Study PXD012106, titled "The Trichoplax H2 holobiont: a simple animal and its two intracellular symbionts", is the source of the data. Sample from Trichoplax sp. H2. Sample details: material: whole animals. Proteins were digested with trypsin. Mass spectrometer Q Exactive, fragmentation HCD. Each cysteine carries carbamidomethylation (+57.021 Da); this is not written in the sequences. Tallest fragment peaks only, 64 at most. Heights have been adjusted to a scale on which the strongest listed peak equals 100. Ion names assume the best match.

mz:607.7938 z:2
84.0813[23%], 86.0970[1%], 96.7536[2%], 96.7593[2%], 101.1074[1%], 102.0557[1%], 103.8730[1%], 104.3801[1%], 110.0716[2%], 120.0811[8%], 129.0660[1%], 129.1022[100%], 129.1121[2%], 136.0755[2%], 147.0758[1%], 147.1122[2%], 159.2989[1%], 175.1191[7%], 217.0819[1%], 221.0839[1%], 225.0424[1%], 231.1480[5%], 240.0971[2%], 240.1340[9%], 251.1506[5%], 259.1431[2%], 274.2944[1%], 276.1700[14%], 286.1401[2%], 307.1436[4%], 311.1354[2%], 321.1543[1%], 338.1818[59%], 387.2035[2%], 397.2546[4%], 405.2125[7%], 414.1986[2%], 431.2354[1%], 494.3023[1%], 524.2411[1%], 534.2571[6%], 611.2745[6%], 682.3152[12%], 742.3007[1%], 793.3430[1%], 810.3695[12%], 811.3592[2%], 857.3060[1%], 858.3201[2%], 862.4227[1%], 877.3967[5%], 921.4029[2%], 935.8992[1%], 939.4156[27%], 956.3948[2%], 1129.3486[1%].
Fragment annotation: 175.1191 (y1 +R), 338.1818 (y2 +Y), 524.2411 (y4 +AD), 611.2745 (y5 +S), 682.3152 (y6 +A), 810.3695 (y7 +Q), 939.4156 (y8 +E), 534.2571 (y9^2+ +K), 276.1700 (b2 +FK), 405.2125 (b3 +E), 877.3967 (b8), 321.1543 (y2-NH3), 793.3430 (y7-NH3), 921.4029 (y8-H2O), 259.1431 (b2-NH3), 387.2035 (b3-H2O), 84.0813 (K-NH3 immonium), 101.1074 (K immonium), 102.0557 (E immonium), 120.0811 (F immonium), 129.1121 (R immonium), 136.0755 (Y immonium)
Top candidate: FKEQASADYR, 99%
Modifications: none
Mass error: +0.2 ppm
Intensity explained: 55%
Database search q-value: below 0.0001
Observed mass: 1213.573 Da
Order not shown by the fragments: A7-D8